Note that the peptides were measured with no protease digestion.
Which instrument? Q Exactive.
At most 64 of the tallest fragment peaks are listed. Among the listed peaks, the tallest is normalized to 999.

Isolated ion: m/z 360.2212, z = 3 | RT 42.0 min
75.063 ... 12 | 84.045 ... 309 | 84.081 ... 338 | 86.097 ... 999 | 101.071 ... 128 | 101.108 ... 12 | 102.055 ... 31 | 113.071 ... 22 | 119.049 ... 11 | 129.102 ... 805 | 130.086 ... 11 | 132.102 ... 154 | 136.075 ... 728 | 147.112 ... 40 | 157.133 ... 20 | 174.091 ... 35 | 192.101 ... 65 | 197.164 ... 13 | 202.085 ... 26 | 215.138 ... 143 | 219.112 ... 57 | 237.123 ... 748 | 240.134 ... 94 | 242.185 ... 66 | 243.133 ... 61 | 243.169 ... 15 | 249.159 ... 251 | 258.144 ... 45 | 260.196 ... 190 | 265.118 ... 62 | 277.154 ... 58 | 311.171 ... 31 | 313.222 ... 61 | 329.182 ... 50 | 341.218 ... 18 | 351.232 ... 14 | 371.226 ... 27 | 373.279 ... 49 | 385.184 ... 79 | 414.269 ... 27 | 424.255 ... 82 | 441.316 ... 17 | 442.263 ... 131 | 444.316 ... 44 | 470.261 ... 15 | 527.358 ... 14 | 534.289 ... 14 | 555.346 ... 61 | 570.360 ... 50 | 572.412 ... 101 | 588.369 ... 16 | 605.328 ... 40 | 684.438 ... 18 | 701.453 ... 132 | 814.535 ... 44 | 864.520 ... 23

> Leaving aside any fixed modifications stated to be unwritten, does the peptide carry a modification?
No modification to report.

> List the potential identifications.
TYLEKAIKI
Probability correct: 0.99
Also possible: none

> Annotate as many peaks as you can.
imm. E-18 = 84.05, imm. K-17 = 84.08, imm. L/I = 86.10, imm. K = 101.11, imm. E = 102.06, y1 = 132.10, imm. Y = 136.08, internal LE-28 = 215.14, a2 = 237.12, internal EK-18 = 240.13, y2-18 = 242.19, internal LE = 243.13, y2-17 = 243.17, internal YL-28 = 249.16, internal EK = 258.14, y2 = 260.20, b2 = 265.12, internal YL = 277.15, internal EKA-18 = 311.17, internal KAI = 313.22, internal EKA = 329.18, y6^2 = 351.23, internal LEK = 371.23, y3 = 373.28, internal KAIK = 441.32, internal LEKA = 442.26, y4 = 444.32, internal YLEK = 534.29, y5 = 572.41, y6 = 701.45, y7 = 814.54

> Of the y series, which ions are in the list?
y1, y2, y3, y4, y5, y6 and y7.